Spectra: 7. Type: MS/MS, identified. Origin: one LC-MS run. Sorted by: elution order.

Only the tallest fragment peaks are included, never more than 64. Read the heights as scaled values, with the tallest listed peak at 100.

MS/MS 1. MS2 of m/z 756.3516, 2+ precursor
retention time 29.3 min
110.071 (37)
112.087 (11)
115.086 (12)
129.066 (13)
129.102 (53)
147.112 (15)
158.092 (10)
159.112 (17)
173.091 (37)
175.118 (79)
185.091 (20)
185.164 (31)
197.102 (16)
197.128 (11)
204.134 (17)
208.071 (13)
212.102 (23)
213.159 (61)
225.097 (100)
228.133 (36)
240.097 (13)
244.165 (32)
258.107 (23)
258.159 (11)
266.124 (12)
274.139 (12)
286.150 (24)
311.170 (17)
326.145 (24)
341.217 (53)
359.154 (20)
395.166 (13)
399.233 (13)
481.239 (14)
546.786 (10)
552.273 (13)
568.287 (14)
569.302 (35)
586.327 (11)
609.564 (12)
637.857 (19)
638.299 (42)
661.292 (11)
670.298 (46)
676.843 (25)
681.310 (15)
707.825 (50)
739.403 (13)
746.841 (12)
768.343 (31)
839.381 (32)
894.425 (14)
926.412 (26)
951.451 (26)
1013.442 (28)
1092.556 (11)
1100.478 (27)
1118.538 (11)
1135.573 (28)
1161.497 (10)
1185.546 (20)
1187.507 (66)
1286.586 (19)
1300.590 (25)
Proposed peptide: SHTSFGPTGSAGGYGK picked at isotope +1
Match probability: 99%
PTMs: none | Calculated mass: 1509.6848 Da | Matched intensity: 25%
Labelled peaks:
- y_1 +K, 147.11
- y_2 +G, 204.13
- y_5 +GGY, 481.24
- y_6 +A, 552.27
- y_10, 894.43
- y_11 +G, 951.45
- y_13 +SF, 1185.55
- y_14 +T, 1286.59
- b_2 +SH, 225.10
- b_3 +T, 326.15
- y_1-H2O, 129.10
- b_4-H2O, 395.17
- a_2, 197.10
- precursor-H2O(2+), 746.84
- imm. H, 110.07

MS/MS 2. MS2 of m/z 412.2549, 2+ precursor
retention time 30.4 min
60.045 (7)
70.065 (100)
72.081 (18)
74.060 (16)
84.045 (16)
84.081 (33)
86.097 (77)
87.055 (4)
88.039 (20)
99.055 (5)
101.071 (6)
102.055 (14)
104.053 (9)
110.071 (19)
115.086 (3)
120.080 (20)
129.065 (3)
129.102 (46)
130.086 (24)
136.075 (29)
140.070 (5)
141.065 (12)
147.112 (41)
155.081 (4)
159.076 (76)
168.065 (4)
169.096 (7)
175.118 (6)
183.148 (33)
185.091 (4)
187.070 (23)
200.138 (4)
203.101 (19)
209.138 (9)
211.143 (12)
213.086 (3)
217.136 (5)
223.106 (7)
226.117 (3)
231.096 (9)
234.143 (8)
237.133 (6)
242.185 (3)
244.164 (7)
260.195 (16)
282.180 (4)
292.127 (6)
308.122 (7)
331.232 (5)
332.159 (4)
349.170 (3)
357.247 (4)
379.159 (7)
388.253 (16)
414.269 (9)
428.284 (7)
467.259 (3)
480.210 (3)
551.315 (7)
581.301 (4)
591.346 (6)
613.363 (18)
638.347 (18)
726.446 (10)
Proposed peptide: PLAQGPLK
Match probability: 99%
PTMs: none | Calculated mass: 822.4963 Da | Precursor error: -1.3 ppm | Matched intensity: 49%
Labelled peaks:
- y_1 +K, 147.11
- y_2 +L, 260.20
- y_3 +P, 357.25
- y_4 +G, 414.27
- y_6 +AQ, 613.36
- y_7 +L, 726.45
- b_2 +PL, 211.14
- b_3 +A, 282.18
- b_5 +QG, 467.26
- y_1-H2O, 129.10
- y_1-NH3, 130.09
- y_2-H2O, 242.19
- a_2, 183.15
- imm. P, 70.07
- imm. Q-NH3, 84.05
- imm. K-NH3, 84.08
- imm. L/I, 86.10
- imm. Q, 101.07

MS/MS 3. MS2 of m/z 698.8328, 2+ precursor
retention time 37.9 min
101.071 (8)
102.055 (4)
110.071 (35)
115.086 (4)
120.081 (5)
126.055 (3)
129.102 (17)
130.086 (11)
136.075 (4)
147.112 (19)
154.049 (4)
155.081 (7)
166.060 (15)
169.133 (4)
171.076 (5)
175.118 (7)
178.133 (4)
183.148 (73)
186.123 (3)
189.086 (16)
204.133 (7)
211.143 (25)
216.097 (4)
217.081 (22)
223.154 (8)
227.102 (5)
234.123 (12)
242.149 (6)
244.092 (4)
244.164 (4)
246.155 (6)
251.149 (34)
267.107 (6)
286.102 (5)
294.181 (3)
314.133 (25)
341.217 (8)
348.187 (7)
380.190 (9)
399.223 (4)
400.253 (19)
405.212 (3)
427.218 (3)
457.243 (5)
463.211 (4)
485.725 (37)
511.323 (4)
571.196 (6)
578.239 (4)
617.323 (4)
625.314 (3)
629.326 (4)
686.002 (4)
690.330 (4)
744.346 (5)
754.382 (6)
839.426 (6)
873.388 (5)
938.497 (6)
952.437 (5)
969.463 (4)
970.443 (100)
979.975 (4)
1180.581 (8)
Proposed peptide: SEPIPEN[Deamidated]NDGPVK
Match probability: 90%
Not ruled out: SEPIPENN[Deamidated]DGPVK (prob. 10%)
PTMs: deamidation on N7 | Calculated mass: 1395.6518 Da | Precursor error: -0.5 ppm | Matched intensity: 44%
Labelled peaks, assuming the first:
- y_1 +K, 147.11
- y_4 +GPV, 400.25
- y_6 +ND, 629.33
- y_7 +N[Deamidated], 744.35
- y_8 +E, 873.39
- y_9 +P, 970.44
- y_9(2+), 485.73
- y_11 +PI, 1180.58
- b_2 +SE, 217.08
- b_3 +P, 314.13
- b_4 +I, 427.22
- y_1-H2O, 129.10
- y_1-NH3, 130.09
- y_9-H2O, 952.44
- a_2, 189.09
- a_4, 399.22
- int. PEN[Deamidated]ND, 571.20
- imm. E, 102.06

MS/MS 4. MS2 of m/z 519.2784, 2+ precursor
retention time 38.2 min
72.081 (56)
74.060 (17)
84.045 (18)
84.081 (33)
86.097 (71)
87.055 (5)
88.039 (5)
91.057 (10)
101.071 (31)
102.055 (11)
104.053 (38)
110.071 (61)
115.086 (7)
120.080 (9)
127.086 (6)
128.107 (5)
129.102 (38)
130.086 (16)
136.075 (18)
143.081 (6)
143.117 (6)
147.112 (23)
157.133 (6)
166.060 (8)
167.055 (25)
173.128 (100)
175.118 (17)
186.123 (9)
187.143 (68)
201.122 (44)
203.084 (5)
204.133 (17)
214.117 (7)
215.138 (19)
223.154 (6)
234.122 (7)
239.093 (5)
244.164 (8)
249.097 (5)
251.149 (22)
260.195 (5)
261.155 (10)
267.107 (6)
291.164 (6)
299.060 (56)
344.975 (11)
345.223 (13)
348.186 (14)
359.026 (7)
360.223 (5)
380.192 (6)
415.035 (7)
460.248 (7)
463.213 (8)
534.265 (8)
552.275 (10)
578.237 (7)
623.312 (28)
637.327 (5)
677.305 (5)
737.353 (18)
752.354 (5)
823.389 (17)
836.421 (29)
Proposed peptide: TVVNYDVAR picked at isotope +1
Match probability: 99%
PTMs: none | Calculated mass: 1035.5349 Da | Matched intensity: 31%
Labelled peaks:
- y_1 +R, 175.12
- y_3 +VA, 345.22
- y_4 +D, 460.25
- y_5 +Y, 623.31
- y_6 +N, 737.35
- y_7 +V, 836.42
- b_2 +TV, 201.12
- a_1, 74.06
- a_2, 173.13
- imm. V, 72.08
- imm. N, 87.06
- imm. D, 88.04
- imm. Y, 136.08

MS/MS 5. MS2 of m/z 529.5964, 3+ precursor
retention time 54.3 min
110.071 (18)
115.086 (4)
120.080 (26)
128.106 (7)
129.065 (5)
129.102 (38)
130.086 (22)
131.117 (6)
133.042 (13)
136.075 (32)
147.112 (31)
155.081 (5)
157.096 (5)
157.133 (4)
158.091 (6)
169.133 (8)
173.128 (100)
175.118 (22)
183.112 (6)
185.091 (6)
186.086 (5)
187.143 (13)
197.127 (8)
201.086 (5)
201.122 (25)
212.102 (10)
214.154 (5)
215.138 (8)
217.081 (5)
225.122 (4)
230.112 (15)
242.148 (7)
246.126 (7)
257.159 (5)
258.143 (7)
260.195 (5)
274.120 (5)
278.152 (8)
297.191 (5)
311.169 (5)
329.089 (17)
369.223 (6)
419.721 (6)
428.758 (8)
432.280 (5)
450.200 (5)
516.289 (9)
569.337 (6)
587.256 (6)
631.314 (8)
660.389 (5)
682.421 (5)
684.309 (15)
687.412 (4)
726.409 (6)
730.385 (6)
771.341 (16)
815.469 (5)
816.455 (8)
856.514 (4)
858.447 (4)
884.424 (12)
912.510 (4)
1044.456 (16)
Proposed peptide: TVGATLC[Carbamidomethyl]ISPHGDMK
Match probability: 99%
PTMs: carbamidomethylation on C7 | Calculated mass: 1585.7592 Da | Precursor error: +5.1 ppm | Matched intensity: 60%
Labelled peaks:
- y_1 +K, 147.11
- y_2 +M, 278.15
- y_4 +GD, 450.20
- y_5 +H, 587.26
- y_6 +P, 684.31
- y_7 +S, 771.34
- y_8 +I, 884.42
- y_9 +C[Carbamidomethyl], 1044.46
- b_2 +TV, 201.12
- b_3 +G, 258.14
- y_1-H2O, 129.10
- y_1-NH3, 130.09
- b_2-H2O, 183.11
- b_4-H2O, 311.17
- a_2, 173.13
- int. GA, 129.07
- int. VG, 157.10
- int. SP, 185.09
- int. TL-CO, 187.14
- int. TL-H2O, 197.13
- int. GAT-H2O, 212.10
- int. TL, 215.14
- int. GAT, 230.11
- int. LC[Carbamidomethyl]-CO, 246.13
- int. LC[Carbamidomethyl], 274.12
- imm. H, 110.07
- imm. C(cam), 133.04

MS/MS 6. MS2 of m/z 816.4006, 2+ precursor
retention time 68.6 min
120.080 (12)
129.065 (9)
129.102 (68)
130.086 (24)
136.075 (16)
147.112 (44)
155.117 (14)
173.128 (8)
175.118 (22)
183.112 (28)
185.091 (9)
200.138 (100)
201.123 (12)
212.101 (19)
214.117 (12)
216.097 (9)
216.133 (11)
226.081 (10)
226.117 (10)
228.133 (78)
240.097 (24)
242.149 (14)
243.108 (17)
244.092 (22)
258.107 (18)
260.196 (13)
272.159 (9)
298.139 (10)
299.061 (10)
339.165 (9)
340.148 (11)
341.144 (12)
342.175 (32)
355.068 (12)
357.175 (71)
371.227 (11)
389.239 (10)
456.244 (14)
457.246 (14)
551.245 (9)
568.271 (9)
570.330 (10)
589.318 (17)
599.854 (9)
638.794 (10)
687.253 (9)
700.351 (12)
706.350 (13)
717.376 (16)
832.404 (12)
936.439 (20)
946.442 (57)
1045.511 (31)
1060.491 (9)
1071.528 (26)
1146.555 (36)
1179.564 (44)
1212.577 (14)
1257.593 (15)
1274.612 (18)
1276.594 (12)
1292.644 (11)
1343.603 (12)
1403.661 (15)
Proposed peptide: NLEQTVNDQAEEIK picked at isotope +1
Match probability: 99%
PTMs: none | Calculated mass: 1629.7846 Da | Matched intensity: 63%
Labelled peaks:
- y_1 +K, 147.11
- y_2 +I, 260.20
- y_3 +E, 389.24
- y_5 +AE, 589.32
- y_6 +Q, 717.38
- y_7 +D, 832.40
- y_8 +N, 946.44
- y_9 +V, 1045.51
- y_10 +T, 1146.56
- y_11 +Q, 1274.61
- y_12 +E, 1403.66
- b_2 +NL, 228.13
- b_3 +E, 357.18
- y_1-H2O, 129.10
- y_1-NH3, 130.09
- y_3-H2O, 371.23
- y_6-NH3, 700.35
- y_11-NH3, 1257.59
- b_3-H2O, 339.17
- b_3-NH3, 340.15
- b_5-H2O, 568.27
- a_2, 200.14
- int. TV-CO, 173.13
- int. TV-H2O, 183.11
- int. TV, 201.12
- int. VN, 214.12
- int. DQ-CO, 216.10
- int. EQ-H2O, 240.10
- int. DQ, 244.09
- int. EQ, 258.11

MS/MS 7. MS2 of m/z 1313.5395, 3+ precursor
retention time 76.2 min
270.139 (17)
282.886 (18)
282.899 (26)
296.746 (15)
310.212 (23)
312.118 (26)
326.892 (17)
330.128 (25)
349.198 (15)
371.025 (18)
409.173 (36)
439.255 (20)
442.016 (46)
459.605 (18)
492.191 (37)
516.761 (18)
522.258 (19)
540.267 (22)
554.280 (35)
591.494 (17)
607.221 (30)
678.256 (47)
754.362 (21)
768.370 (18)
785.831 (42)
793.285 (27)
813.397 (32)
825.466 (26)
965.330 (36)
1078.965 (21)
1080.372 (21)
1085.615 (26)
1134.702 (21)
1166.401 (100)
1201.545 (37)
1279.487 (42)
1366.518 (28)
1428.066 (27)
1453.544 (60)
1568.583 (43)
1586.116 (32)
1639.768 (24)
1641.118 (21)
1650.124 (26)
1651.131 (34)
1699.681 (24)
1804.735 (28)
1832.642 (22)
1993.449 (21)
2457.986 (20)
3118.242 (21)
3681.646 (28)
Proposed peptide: EAEPLVEDAEATSHTDAGDTTTQDSSISNGDDADDDDK picked at isotope +1
Match probability: 90%
PTMs: none | Calculated mass: 3936.5901 Da | Matched intensity: 54%
Labelled peaks:
- y_4, 492.19
- y_5 +D, 607.22
- y_6 +A, 678.26
- y_7 +D, 793.29
- y_9 +GD, 965.33
- y_11 +SN, 1166.40
- y_12 +I, 1279.49
- y_13 +S, 1366.52
- y_14 +S, 1453.54
- y_15 +D, 1568.58
- y_28(2+), 1428.07
- y_32(2+), 1650.12
- y_33(2+) +V, 1699.68
- y_35(2+) +PL, 1804.74
- b_3 +EAE, 330.13
- b_5 +PL, 540.27
- b_7 +VE, 768.37
- y_32-H2O(2+), 1641.12
- b_3-H2O, 312.12
- b_4-H2O, 409.17
- b_5-H2O, 522.26
- int. PLV, 310.21
- int. EPLV, 439.26
- int. PLVED, 554.28

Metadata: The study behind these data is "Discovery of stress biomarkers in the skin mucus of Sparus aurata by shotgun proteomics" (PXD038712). The analysed material came from Sparus aurata. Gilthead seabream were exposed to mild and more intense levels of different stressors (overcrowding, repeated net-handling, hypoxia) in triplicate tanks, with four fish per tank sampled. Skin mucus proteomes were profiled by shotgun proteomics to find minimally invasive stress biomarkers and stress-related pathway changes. The sample: material: skin mucus; treatment: hypoxia. Protein cleavage by trypsin. What were the spectra measured on? Q Exactive.